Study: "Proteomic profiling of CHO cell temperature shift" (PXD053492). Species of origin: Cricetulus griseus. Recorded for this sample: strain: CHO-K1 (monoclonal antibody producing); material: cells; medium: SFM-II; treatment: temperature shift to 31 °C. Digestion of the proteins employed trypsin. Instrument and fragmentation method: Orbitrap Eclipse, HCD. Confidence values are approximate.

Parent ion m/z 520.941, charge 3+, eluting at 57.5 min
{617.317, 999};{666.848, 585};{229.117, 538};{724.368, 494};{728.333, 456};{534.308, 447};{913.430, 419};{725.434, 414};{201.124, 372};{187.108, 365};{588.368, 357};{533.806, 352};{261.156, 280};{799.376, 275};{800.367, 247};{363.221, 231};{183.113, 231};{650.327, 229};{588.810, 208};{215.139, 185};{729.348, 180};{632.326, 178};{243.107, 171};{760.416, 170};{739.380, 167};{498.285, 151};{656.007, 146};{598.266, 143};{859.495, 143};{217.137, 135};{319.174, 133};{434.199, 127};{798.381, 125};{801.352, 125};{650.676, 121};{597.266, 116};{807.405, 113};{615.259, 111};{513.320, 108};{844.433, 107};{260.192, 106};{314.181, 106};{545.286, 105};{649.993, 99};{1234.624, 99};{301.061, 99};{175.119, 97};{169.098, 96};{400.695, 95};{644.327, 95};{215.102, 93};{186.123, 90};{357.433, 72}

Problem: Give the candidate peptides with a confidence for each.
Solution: LDVGSTEVKLEENK
Probability correct: 99%

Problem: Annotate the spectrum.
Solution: y(2) at 261.156, y(5) at 632.326, y(6) at 760.416, y(7) at 859.495, y(9)(2+) at 545.286, y(10)(2+) at 588.810, y(11)(2+) at 617.317, y(12)(2+) at 666.848, y(13)(2+) at 724.368, b(2) at 229.117, a(2) at 201.124
Another precursor seems to contribute: IMRPDDANVAGNVHGGTILK (4+), giving b(4) at 498.285, y(6) at 588.368, b(6) at 728.333, b(7) at 799.376